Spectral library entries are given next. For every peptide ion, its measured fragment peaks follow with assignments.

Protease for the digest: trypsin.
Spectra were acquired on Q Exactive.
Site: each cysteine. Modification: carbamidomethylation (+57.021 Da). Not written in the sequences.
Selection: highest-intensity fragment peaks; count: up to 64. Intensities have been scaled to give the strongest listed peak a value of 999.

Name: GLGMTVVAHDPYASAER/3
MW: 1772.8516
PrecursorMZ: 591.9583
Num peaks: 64
130.083 85
131.072 55
133.086 154
136.076 229 imm. Y
143.118 455 a2
147.065 57
147.113 92
157.096 78
173.128 85
177.112 58
201.123 96
207.118 46
209.108 74
221.095 53
226.118 65
228.134 123 b3
231.112 56
249.090 61
253.092 92
257.124 73
257.197 155
272.110 111
283.177 70
290.117 72 int(GMT)
300.174 70
310.176 198
324.131 81 int(AHD)
328.162 89
355.070 51
371.175 83
389.184 61 int(GMTV)
423.198 49 int(VAHD)
423.260 63
463.230 111
479.321 53
485.267 63
511.324 170
517.260 63
523.334 214
533.268 80 y5
541.328 98
547.322 73
558.758 91 y10^2
601.245 60
670.388 285
672.405 49
673.355 137
741.426 321
762.365 68
771.471 49
780.471 47
788.382 249
793.383 999 y7
811.380 55
854.509 216
908.411 232 y8
935.450 254
982.571 63
1036.503 60
1045.471 323 y9
1116.506 194 y10
1215.575 160 y11
1415.691 89 y13
1603.751 136 y15
Confidence: firm

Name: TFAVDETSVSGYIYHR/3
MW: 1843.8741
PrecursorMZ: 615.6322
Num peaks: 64
129.102 199
136.076 113 imm. Y
143.118 125
147.113 62
159.096 111
173.111 62
175.119 251 y1
176.105 81
177.103 56
187.102 74
199.180 98
210.149 76
212.103 47
215.103 55 int(VD)
221.128 999 a2
227.175 69
228.149 78
230.113 67
232.140 66
242.141 74
244.130 48 int(VSG)
245.077 132 int(DE)
249.123 326 b2
259.159 83
286.141 71 int(AVD)
301.145 67
312.178 105 y2
320.161 150 b3
328.115 66 int(DET-H2O)
338.216 89
346.125 80 int(DET)
356.227 68
397.135 64
415.145 73
475.241 212 y3
480.177 163
511.324 86
514.298 77
588.323 146 y4
601.356 58
649.231 59
693.357 56
701.393 72
744.348 50
751.389 90 y5
759.404 110
762.373 54
772.430 138
775.418 56
808.410 361 y6
828.496 95
857.433 70
895.442 935 y7
900.479 47
956.500 50
994.510 220 y8
1002.544 137
1081.543 377 y9
1182.591 208 y10
1212.653 60
1229.688 494
1231.646 85
1311.630 84 y11
1426.661 113 y12
Confidence: firm

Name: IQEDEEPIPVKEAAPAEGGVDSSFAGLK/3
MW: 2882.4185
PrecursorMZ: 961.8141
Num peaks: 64
202.082 70
225.123 49 b2-NH3
241.082 37
242.149 174 b2
244.168 42
258.109 58 int(QE)
285.131 86
298.140 46 int(PAE)
317.219 56 y3
325.224 93 int(PVK)
356.110 62 int(EDE-H2O)
371.192 47 b3
374.119 50 int(EDE)
388.256 55 y4
400.219 67 int(KEAA)
454.265 49 int(PVKE)
461.237 37
485.150 41
525.303 72 int(PVKEA)
596.340 318 int(PVKEAA)
622.354 40 y6
631.223 57
631.418 46
675.372 39
700.438 42
709.386 167 y7
744.306 52 b6
806.476 114
824.416 151 y8
841.360 52 b7
887.448 171
901.424 41
916.506 44
923.481 52 y9
954.444 101 b8
972.459 60 b19-NH3^2
980.507 107 y10
1016.490 66
1037.528 351 y11
1145.534 87
1148.558 39 y12-H2O
1166.570 238 y12
1215.625 386
1237.605 164 y13
1292.603 129
1308.630 61
1316.648 42 y14-H2O
1326.659 128
1334.660 999 y14
1343.689 63
1405.698 154 y15
1455.655 64
1476.737 103 y16
1543.791 44
1549.774 136 b14
1605.777 88 y17
1733.866 91 y18
1929.993 302 y20
2049.008 37
2140.130 95 y22
2513.227 46 y25
2623.267 49
2642.285 164 y26
2879.778 122
Confidence: firm

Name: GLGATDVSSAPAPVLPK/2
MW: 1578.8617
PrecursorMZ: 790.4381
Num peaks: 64
120.081 427
130.084 232 y1-NH3
136.076 157
147.111 372 y1
155.068 179
158.092 99
159.085 99
165.068 138
169.134 154 int(PV-CO)
171.113 221 b2
172.072 178
175.119 394
183.113 92
187.122 114
197.129 269 int(PV)
201.123 91
212.102 84 int(GAT-H2O)
219.136 86
226.132 192
228.134 423 b3
230.114 95 int(GAT)
240.134 86 int(APA)
244.165 549 y2
257.160 83
257.197 541
261.136 162
272.172 947
274.120 95
285.228 157
297.155 90
299.172 123 b4
310.213 114 int(PVL)
319.140 162
326.171 134
345.147 201
357.250 176 y3
365.218 183 int(PAPV)
369.178 93
382.209 82 b5-H2O
402.181 116
444.191 87
478.302 340 int(PAPVL)
479.224 103
485.284 88
553.371 488 y5
584.244 120
596.305 148 b7-H2O
623.304 101
654.429 240
721.461 724 y7
792.498 225 y8
879.530 362 y9
902.429 157
927.525 85
944.529 144
966.563 999 y10
991.494 113
1015.518 116
1030.606 181
1064.586 110
1065.633 275 y11
1119.466 112
1180.657 287 y12
1281.709 249 y13
Confidence: firm